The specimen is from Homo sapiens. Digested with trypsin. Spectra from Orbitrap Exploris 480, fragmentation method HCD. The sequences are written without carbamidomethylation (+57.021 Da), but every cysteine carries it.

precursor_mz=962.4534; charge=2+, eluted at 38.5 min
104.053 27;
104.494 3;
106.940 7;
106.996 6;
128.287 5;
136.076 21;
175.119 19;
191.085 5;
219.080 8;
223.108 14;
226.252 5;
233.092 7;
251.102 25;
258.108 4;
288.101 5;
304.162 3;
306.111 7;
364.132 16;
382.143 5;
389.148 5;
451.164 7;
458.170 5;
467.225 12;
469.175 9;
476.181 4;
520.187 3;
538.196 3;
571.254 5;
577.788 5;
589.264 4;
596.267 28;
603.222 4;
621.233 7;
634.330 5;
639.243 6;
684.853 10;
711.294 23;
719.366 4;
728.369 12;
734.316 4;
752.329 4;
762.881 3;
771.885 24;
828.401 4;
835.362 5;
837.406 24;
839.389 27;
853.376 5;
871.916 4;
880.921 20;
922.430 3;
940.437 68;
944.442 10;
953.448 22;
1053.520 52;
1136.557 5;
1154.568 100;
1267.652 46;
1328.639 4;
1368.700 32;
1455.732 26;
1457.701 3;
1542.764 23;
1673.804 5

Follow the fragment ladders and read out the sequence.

The precursor ion (m/z 962.4534, charge 2+) has a neutral mass of 1922.892 Da.

We read the y series from the C-terminus, starting from water plus a proton (19.018):
y1 175.119: +156.101 = R
y2 304.162: +129.043 = E
y3 467.225: +163.063 = Y
y4 596.267: +129.042 = E
y5 711.294: +115.027 = D
y6 839.389: +128.095 = K
y7 940.437: +101.048 = T
y8 1053.520: +113.083 = L/I
y9 1154.568: +101.048 = T
y10 1267.652: +113.084 = L/I
y11 1368.700: +101.048 = T
y12 1455.732: +87.032 = S
y13 1542.764: +87.032 = S
y14 1673.804: +131.040 = M
The whole peptide (MH+) lies 250.10 above the last y ion, matching possibly S + Y (order not shown)

Beginning at a proton (1.007), read the b ions from the N-terminus:
b2 251.102: +250.095 = possibly S + Y (order not shown)
b3 382.143: +131.041 = M
b4 469.175: +87.032 = S
b 1328.639: +859.464 = a gap (residues unknown)

So far the sequence reads [gap 250.095]MSSTLTLTKDEYER, with masses in place of the unread parts. L = Leu or Ile.

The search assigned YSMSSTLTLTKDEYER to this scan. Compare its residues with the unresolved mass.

YS weighs 250.095, for the gap of 250.095.
The peptide's calculated mass is 1922.893 Da.

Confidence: confident, 99%
Explained peaks: y9 (1154.568), y7 (940.437), y8 (1053.520), y10 (1267.652), y11 (1368.700), y4 (596.267), imm(M) (104.053), y6 (839.389), y12 (1455.732), b2 (251.102), y14++ (837.406), y13++ (771.885), y13 (1542.764), y5 (711.294), precursor-H2O++ (953.448), imm(Y) (136.076), y15++ (880.921), y1 (175.119), b3-H2O (364.132), a2 (223.108), y12++ (728.369), y3 (467.225), y11++ (684.853), b4 (469.175), internal-SM (219.080), b2-H2O (233.092), b4-H2O (451.164), internal-SMS (306.111), b6-H2O (639.243), internal-SMS-H2O (288.101), y10++ (634.330), b8-H2O (853.376), y9++ (577.788), y14 (1673.804), b3 (382.143), internal-SM-CO (191.085), y9-H2O (1136.557), b7-H2O (752.329), y14-H2O++ (828.401), b12 (1328.639), y15-H2O++ (871.916), y12-H2O++ (719.366), y13-H2O++ (762.881), b5-H2O (538.196), y2 (304.162), y7-H2O (922.430)